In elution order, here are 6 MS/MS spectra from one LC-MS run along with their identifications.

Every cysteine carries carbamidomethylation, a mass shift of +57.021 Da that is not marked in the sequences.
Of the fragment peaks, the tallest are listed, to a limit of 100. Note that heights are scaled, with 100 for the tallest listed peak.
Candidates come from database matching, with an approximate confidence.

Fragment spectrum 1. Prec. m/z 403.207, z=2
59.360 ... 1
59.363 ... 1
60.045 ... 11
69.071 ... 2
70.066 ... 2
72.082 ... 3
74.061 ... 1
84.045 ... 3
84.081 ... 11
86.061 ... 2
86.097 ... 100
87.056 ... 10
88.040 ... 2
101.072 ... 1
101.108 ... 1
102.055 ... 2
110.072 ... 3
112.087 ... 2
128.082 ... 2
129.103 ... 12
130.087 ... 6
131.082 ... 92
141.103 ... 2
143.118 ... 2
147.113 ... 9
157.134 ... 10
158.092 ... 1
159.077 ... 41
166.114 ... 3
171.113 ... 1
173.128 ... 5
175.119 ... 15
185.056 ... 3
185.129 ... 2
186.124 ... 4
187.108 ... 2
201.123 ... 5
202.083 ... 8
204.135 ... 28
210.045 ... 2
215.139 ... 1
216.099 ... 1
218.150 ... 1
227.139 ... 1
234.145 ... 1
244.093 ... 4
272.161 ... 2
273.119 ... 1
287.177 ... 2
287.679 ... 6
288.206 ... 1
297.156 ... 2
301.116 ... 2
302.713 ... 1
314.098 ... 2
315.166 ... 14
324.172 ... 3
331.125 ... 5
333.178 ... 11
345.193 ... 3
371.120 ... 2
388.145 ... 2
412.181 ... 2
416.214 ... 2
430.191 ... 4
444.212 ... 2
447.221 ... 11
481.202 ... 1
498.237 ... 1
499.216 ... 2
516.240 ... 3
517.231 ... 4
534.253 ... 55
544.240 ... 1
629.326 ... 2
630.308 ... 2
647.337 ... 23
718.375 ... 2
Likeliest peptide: SAISNEGK
How sure: 99%
Identified fragments: 60.045 [a1], 84.045 [imm(E-H2O)], 84.081 [imm(K-NH3)], 86.097 [imm(L/I)], 87.056 [imm(N)], 101.108 [imm(K)], 102.055 [imm(E)], 129.103 [y1-H2O], 130.087 [y1-NH3], 131.082 [a2], 147.113 [y1], 157.134 [int AI-CO], 159.077 [b2], 173.128 [int IS-CO], 185.129 [int AI], 186.124 [y2-H2O], 187.108 [y2-NH3], 201.123 [int IS], 202.083 [int SN], 204.135 [y2], 216.099 [int NE-CO], 244.093 [int NE], 272.161 [b3], 301.116 [int NEG], 315.166 [y3-H2O], 324.172 [y6 2+], 331.125 [int SNE], 333.178 [y3], 388.145 [int SNEG], 430.191 [y4-NH3], 444.212 [int ISNE], 447.221 [y4], 516.240 [y5-H2O], 517.231 [y5-NH3], 534.253 [y5], 629.326 [y6-H2O], 630.308 [y6-NH3], 647.337 [y6], 718.375 [y7]

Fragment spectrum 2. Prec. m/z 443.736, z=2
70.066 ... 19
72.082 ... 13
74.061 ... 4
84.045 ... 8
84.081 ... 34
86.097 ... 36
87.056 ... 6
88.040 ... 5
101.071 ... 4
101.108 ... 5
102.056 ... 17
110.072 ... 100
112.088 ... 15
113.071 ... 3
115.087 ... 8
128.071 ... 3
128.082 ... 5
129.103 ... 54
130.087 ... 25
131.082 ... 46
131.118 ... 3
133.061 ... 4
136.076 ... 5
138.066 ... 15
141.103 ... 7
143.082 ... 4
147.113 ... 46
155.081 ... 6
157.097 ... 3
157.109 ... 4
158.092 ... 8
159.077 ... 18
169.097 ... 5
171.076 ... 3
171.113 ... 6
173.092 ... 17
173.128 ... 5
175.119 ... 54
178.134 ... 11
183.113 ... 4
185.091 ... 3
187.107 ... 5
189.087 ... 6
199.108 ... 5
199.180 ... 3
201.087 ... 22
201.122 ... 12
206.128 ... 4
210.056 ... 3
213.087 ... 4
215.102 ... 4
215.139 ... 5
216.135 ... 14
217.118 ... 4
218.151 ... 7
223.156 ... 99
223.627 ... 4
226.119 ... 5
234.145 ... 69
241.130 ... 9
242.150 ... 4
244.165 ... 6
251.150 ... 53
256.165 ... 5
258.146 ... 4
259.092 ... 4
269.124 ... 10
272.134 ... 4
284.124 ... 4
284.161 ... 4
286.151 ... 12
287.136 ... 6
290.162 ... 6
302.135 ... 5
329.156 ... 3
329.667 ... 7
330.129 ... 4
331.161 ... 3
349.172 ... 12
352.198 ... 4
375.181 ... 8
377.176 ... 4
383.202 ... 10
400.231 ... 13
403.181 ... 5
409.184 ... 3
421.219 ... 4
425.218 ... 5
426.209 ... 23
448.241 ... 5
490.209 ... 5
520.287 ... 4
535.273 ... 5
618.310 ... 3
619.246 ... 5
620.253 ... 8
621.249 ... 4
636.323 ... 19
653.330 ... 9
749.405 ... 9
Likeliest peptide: HITSVDSK
How sure: 99%
Identified fragments: 72.082 [imm(V)], 74.061 [imm(T)], 84.081 [imm(K-NH3)], 86.097 [imm(L/I)], 88.040 [imm(D)], 101.108 [imm(K)], 110.072 [imm(H)], 129.103 [y1-H2O], 130.087 [y1-NH3], 147.113 [y1], 169.097 [int SV-H2O], 171.076 [int TS-H2O], 187.107 [int SV], 189.087 [int TS], 215.102 [int VD], 215.139 [int IT], 216.135 [y2-H2O], 217.118 [y2-NH3], 223.156 [a2], 234.145 [y2], 251.150 [b2], 284.124 [int SVD-H2O], 302.135 [int SVD], 331.161 [y3-H2O], 349.172 [y3], 352.198 [b3], 403.181 [int TSVD], 421.219 [b4-H2O], 448.241 [y4], 520.287 [b5-H2O], 535.273 [y5], 618.310 [y6-H2O], 636.323 [y6], 653.330 [b6], 749.405 [y7]

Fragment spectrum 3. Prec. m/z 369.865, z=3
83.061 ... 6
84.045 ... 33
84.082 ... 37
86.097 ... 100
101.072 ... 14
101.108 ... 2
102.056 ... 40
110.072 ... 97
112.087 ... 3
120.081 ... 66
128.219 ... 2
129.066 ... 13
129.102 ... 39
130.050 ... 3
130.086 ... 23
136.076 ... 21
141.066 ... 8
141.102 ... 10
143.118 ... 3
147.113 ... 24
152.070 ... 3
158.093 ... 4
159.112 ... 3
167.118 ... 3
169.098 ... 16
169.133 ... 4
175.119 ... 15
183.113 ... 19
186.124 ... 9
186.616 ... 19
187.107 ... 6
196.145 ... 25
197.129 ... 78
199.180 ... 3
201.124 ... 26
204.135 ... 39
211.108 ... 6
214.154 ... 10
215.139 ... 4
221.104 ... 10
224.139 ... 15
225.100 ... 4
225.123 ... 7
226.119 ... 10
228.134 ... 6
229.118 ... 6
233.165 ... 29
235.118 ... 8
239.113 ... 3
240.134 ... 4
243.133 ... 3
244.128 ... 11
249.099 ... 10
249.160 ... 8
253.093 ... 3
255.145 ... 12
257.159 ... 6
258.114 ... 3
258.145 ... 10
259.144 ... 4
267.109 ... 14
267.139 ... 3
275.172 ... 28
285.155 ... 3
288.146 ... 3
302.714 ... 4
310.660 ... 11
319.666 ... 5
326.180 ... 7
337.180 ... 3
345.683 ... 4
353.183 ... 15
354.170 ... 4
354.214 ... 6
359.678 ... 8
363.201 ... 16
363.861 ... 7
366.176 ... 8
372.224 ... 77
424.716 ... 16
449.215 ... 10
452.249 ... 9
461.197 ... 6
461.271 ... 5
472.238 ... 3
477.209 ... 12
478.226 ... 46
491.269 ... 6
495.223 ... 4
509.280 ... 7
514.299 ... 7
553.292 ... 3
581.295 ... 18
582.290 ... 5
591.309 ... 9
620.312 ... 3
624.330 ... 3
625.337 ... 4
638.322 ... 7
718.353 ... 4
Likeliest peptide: QLEVEHPAGK
How sure: 99%
Identified fragments: 84.045 [imm(E-H2O)], 84.082 [imm(K-NH3)], 86.097 [imm(L/I)], 101.072 [a1], 101.108 [imm(K)], 102.056 [imm(E)], 110.072 [imm(H)], 129.066 [int AG], 129.102 [y1-H2O], 130.086 [y1-NH3], 141.102 [int PA-CO], 147.113 [y1], 169.098 [int PA], 186.124 [y2-H2O], 186.616 [y4 2+], 187.107 [y2-NH3], 201.124 [int EV-CO], 204.135 [y2], 211.108 [int EV-H2O], 214.154 [a2], 215.139 [int LE-CO], 224.139 [b2-H2O], 225.123 [b2-NH3], 226.119 [int PAG], 229.118 [int EV], 235.118 [int HP], 239.113 [int EH-CO], 243.133 [int LE], 249.099 [int EH-H2O], 255.145 [y5 2+], 257.159 [y3-H2O], 258.145 [y3-NH3], 267.109 [int EH], 275.172 [y3], 310.660 [y6-H2O 2+], 319.666 [y6 2+], 353.183 [b3-H2O], 354.170 [b3-NH3], 354.214 [y4-H2O], 359.678 [b6-H2O 2+], 363.861 [p-H2O 3+], 366.176 [int VEH], 372.224 [y4], 424.716 [y8-H2O 2+], 452.249 [b4-H2O], 472.238 [b9-H2O 2+], 495.223 [int EVEH], 509.280 [y5], 581.295 [b5-H2O], 620.312 [y6-H2O], 638.322 [y6], 718.353 [b6-H2O]

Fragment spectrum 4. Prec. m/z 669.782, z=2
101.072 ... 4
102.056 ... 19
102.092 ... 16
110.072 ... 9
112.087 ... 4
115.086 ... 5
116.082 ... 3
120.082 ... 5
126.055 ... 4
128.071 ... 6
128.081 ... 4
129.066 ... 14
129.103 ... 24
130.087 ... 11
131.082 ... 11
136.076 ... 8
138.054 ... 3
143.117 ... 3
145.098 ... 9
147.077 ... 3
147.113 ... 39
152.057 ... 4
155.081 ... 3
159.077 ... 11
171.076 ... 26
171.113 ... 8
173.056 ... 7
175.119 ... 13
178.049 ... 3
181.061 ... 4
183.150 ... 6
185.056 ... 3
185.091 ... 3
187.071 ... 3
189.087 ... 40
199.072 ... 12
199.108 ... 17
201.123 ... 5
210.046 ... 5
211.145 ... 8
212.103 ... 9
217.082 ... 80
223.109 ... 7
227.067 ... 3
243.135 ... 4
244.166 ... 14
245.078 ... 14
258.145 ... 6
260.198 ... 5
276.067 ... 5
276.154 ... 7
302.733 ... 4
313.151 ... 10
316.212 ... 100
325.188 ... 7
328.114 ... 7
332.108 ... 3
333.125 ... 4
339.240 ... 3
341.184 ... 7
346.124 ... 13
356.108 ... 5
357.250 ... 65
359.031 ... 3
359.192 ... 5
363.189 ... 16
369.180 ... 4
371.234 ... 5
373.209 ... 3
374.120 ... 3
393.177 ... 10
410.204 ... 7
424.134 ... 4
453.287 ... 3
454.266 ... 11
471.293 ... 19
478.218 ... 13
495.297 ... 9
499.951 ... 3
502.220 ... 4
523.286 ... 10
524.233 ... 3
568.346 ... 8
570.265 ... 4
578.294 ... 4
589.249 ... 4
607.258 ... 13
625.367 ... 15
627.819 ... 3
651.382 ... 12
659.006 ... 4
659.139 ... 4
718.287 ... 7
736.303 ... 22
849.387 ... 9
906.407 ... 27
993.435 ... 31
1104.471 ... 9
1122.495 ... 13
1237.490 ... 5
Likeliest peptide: TDESGLEEDSEK
How sure: 99%
Identified fragments: 102.056 [imm(E)], 129.103 [y1-H2O], 130.087 [y1-NH3], 147.113 [y1], 189.087 [a2], 199.072 [b2-H2O], 217.082 [b2], 258.145 [y2-H2O], 276.154 [y2], 328.114 [b3-H2O], 332.108 [int DES], 346.124 [b3], 356.108 [int EED-H2O], 363.189 [y3], 374.120 [int EED], 478.218 [y4], 589.249 [y5-H2O], 607.258 [y5], 718.287 [y6-H2O], 736.303 [y6], 849.387 [y7], 906.407 [y8], 993.435 [y9], 1104.471 [y10-H2O], 1122.495 [y10], 1237.490 [y11]

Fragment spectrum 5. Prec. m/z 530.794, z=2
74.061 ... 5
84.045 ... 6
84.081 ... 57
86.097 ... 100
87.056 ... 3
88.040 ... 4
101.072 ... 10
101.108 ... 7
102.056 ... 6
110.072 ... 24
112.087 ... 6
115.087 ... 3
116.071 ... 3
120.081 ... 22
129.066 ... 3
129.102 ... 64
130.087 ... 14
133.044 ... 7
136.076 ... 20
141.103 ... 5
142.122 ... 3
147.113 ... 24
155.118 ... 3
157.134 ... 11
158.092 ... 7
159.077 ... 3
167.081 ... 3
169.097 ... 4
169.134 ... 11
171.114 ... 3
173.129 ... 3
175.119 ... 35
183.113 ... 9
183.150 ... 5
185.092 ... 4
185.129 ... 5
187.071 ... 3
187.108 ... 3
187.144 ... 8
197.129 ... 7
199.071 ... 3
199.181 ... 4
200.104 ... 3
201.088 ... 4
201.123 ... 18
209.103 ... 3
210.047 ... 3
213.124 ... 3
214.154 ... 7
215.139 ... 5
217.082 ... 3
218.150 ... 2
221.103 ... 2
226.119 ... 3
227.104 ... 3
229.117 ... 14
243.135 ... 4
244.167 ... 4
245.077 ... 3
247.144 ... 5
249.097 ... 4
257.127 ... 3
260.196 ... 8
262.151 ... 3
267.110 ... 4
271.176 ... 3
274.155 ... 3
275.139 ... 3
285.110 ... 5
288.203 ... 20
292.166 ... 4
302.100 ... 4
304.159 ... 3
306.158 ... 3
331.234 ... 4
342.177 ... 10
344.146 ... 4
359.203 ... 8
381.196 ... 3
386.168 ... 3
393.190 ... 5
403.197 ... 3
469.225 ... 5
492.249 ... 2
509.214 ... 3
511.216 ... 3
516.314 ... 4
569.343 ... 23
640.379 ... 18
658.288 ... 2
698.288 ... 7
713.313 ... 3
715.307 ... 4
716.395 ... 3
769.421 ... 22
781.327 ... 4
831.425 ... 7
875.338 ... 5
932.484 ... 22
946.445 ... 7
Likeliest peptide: KYEAPIPSR
How sure: 99%
Identified fragments: 84.045 [imm(E-H2O)], 84.081 [imm(K-NH3)], 86.097 [imm(L/I)], 101.108 [a1], 102.056 [imm(E)], 112.087 [imm(R-NH3)], 136.076 [imm(Y)], 158.092 [y1-NH3], 175.119 [y1], 262.151 [y2], 274.155 [b2-H2O], 275.139 [b2-NH3], 292.166 [b2], 342.177 [y3-NH3], 359.203 [y3], 403.197 [b3-H2O], 492.249 [b4], 569.343 [y5], 640.379 [y6], 769.421 [y7], 932.484 [y8]
Likely interfering peptide: LDDAENAALK (2+, m/z 530.27): 147.113 [y1], 229.117 [b2], 260.196 [y2], 331.234 [y3], 344.146 [b3], 516.314 [y5], 716.395 [y7], 831.425 [y8], 946.445 [y9]

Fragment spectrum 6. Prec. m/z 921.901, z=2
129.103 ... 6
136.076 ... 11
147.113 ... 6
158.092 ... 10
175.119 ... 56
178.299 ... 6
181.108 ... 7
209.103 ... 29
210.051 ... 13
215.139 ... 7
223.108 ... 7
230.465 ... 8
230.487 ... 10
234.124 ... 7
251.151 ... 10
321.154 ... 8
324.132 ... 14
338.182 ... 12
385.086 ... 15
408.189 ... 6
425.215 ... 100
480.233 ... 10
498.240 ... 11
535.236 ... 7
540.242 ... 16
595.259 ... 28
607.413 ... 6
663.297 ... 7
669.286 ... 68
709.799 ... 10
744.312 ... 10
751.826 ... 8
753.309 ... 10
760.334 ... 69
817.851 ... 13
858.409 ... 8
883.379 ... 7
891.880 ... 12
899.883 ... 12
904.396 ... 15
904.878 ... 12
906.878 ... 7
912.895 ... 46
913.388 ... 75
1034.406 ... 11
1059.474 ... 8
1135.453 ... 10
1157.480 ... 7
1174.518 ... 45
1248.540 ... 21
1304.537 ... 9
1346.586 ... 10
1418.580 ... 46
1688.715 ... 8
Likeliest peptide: HADRDITSYDEDSYR
How sure: 99%
Identified fragments: 136.076 [imm(Y)], 158.092 [y1-NH3], 175.119 [y1], 181.108 [a2], 209.103 [b2], 215.139 [int IT], 321.154 [y2-NH3], 324.132 [b3], 338.182 [y2], 408.189 [y3-NH3], 425.215 [y3], 480.233 [b4], 540.242 [y4], 595.259 [b5], 669.286 [y5], 709.799 [b12 2+], 744.312 [b13-H2O 2+], 751.826 [y12-NH3 2+], 753.309 [b13 2+], 760.334 [y12 2+], 817.851 [y13 2+], 912.895 [p-H2O 2+], 913.388 [p-NH3 2+], 1034.406 [y8], 1135.453 [y9], 1157.480 [b10-NH3], 1174.518 [b10], 1248.540 [y10], 1418.580 [b12], 1688.715 [y14-NH3]

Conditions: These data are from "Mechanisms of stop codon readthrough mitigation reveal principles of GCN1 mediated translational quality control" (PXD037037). Organisms in this study: Caenorhabditis elegans and Homo sapiens. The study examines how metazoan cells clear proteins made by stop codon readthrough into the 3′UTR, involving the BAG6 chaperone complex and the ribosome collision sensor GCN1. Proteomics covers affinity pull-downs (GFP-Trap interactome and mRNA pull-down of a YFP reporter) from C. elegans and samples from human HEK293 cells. Protease: trypsin. Fragmentation by HCD; spectra measured on Q Exactive HF.